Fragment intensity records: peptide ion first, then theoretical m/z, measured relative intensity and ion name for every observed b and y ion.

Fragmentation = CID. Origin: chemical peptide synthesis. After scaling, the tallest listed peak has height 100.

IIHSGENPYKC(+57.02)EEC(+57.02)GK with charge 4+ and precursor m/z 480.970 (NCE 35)
1139.584;1 = b10
1073.439;1 = y8
1011.489;1 = b9
910.376;1 = y7
904.391;1 = y15^2+
859.369;1 = b14^2+
848.426;1 = b8
847.849;1 = y14^2+
782.281;2 = y6
779.354;1 = b13^2+
779.319;1 = y13^2+
751.373;11 = b7
714.832;1 = b12^2+
707.292;1 = y11^2+
650.311;1 = b11^2+
642.771;9 = y10^2+
637.330;8 = b6
622.250;3 = y5
603.263;8 = y15^3+
585.750;100 = y9^2+
573.248;1 = b14^3+
570.296;1 = b10^2+
565.568;10 = y14^3+
537.223;11 = y8^2+
508.288;2 = b5
506.248;1 = b9^2+
493.208;2 = y4
471.864;25 = y11^3+
455.691;5 = y7^2+
451.266;3 = b4
433.877;2 = b11^3+
428.850;7 = y10^3+
424.717;4 = b8^2+
390.835;61 = y9^3+
376.190;13 = b7^2+
364.234;5 = b3
364.165;5 = y3
358.485;5 = y8^3+
319.169;3 = b6^2+
311.629;1 = y5^2+
304.130;1 = y7^3+
254.648;1 = b5^2+
247.107;1 = y4^2+
227.175;2 = b2
226.137;1 = b4^2+
204.134;1 = y2
182.621;1 = b3^2+
182.586;1 = y3^2+
147.113;1 = y1

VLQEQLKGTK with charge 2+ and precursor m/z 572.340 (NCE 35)
1044.605;1 = y9
997.568;36 = b9
931.521;53 = y8
896.520;4 = b8
839.499;1 = b7
803.462;100 = y7
711.404;1 = b6
674.420;1 = y6
598.320;1 = b5
522.806;80 = y9^2+
499.287;18 = b9^2+
470.261;1 = b4
466.264;80 = y8^2+
448.764;19 = b8^2+
402.235;2 = y7^2+
341.218;13 = b3
305.182;1 = y3
248.160;1 = y2
213.160;16 = b2

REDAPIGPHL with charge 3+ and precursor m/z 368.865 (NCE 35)
739.373;1 = b7
704.409;1 = y7
682.352;3 = b6
633.372;7 = y6
569.268;15 = b5
536.319;33 = y5
487.246;61 = b9^2+
472.215;85 = b4
423.235;82 = y4
410.222;1 = y8^2+
401.178;9 = b3
341.680;20 = b6^2+
317.190;90 = y6^2+
285.138;100 = b5^2+
269.161;5 = y2
236.611;4 = b4^2+
212.121;9 = y4^2+
201.093;1 = b3^2+
183.610;3 = y3^2+
132.102;9 = y1

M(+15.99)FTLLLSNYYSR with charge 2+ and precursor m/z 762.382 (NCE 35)
1376.721;1 = y11
1349.645;3 = b11
1262.613;8 = b10
1229.652;18 = y10
1128.605;23 = y9
1099.549;11 = b9
1015.521;46 = y8
936.486;4 = b8
902.437;80 = y7
822.443;9 = b7
789.353;100 = y6
735.411;41 = b6
702.321;29 = y5
688.864;1 = y11^2+
622.327;31 = b5
615.330;1 = y10^2+
588.278;13 = y4
509.243;8 = b4
508.264;1 = y8^2+
451.722;1 = y7^2+
425.214;14 = y3
396.159;9 = b3
295.111;14 = b2
262.151;8 = y2

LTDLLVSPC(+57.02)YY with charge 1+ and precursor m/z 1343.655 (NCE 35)
1230.571;1 = y10
1162.581;40 = b10
1129.523;2 = y9
1014.496;4 = y8
999.518;8 = b9
901.412;6 = y7
839.487;2 = b8
788.328;12 = y6
742.435;24 = b7
689.260;100 = y5
655.403;10 = b6
602.228;81 = y4
556.334;4 = b5
505.175;7 = y3
443.250;1 = b4

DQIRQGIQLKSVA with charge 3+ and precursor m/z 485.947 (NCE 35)
1180.680;1 = b10
1052.585;2 = b9
943.557;1 = y9
939.501;2 = b8
815.499;1 = y8
811.442;13 = b7
758.477;3 = y7
698.358;13 = b6
683.894;100 = b12^2+
670.904;1 = y12^2+
645.393;69 = y6
641.337;2 = b5
634.359;21 = b11^2+
606.875;72 = y11^2+
590.844;4 = b10^2+
550.333;31 = y10^2+
526.796;11 = b9^2+
517.334;34 = y5
513.278;9 = b4
472.282;19 = y9^2+
470.254;39 = b8^2+
406.225;54 = b7^2+
404.250;11 = y4
379.742;5 = y7^2+
357.177;10 = b3
349.683;7 = b6^2+
323.200;13 = y6^2+
321.172;3 = b5^2+
276.155;1 = y3
259.171;4 = y5^2+
257.143;3 = b4^2+
244.093;35 = b2
189.123;1 = y2

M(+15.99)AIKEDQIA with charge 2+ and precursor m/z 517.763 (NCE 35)
945.471;1 = b8
832.387;36 = b7
816.446;4 = y7
704.328;3 = b6
703.362;5 = y6
589.301;3 = b5
575.267;3 = y5
473.239;100 = b8^2+
460.259;3 = b4
446.225;3 = y4
444.245;2 = y8^2+
416.697;20 = b7^2+
352.185;1 = y6^2+
332.164;11 = b3
331.198;3 = y3
219.080;4 = b2
203.139;4 = y2

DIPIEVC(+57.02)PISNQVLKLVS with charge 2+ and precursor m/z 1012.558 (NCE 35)
1819.999;1 = b16
1795.999;1 = y16
1706.915;1 = b15
1698.946;1 = y15
1585.862;2 = y14
1578.820;8 = b14
1465.736;4 = b13
1456.819;2 = y13
1366.667;1 = b12
1357.751;6 = y12
1238.609;3 = b11
1197.720;7 = y11
1124.566;1 = b10
1100.667;1 = y10
1037.534;3 = b9
987.583;5 = y9
960.037;100 = b17^2+
955.045;1 = y17^2+
924.450;2 = b8
910.503;55 = b16^2+
900.551;2 = y8
898.503;46 = y16^2+
853.961;14 = b15^2+
827.397;6 = b7
793.435;1 = y14^2+
786.508;1 = y7
728.913;1 = y13^2+
679.379;1 = y12^2+
667.366;7 = b6
658.450;1 = y6
599.364;5 = y11^2+
568.298;2 = b5
559.381;2 = y5
494.295;1 = y9^2+
446.297;2 = y4
439.255;4 = b4
326.171;1 = b3
318.202;1 = y3

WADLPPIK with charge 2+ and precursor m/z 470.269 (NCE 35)
793.424;17 = b7
753.451;20 = y7
682.413;100 = y6
680.340;1 = b6
583.287;1 = b5
567.386;17 = y5
486.235;11 = b4
454.302;41 = y4
373.151;14 = b3
357.250;4 = y3
341.710;1 = y6^2+
284.197;1 = y5^2+
260.197;1 = y2
258.124;31 = b2
227.655;1 = y4^2+
147.113;4 = y1

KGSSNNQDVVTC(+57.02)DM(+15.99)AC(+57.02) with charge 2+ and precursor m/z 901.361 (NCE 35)
1673.620;1 = y15
1623.674;2 = b15
1616.599;1 = y14
1552.637;4 = b14
1529.567;1 = y13
1442.534;1 = y12
1405.601;5 = b13
1328.492;1 = y11
1290.574;11 = b12
1214.449;2 = y10
1130.544;20 = b11
1086.390;5 = y9
1029.496;100 = b10
971.363;5 = y8
930.428;41 = b9
872.295;34 = y7
831.359;8 = b8
812.341;20 = b15^2+
776.822;10 = b14^2+
773.226;71 = y6
716.332;6 = b7
703.304;2 = b13^2+
672.179;13 = y5
645.791;1 = b12^2+
588.274;2 = b6
565.775;1 = b11^2+
515.252;1 = b10^2+
512.148;5 = y4
474.231;1 = b5
465.717;1 = b9^2+
416.183;1 = b8^2+
397.121;2 = y3
360.188;1 = b4
273.156;1 = b3
250.086;1 = y2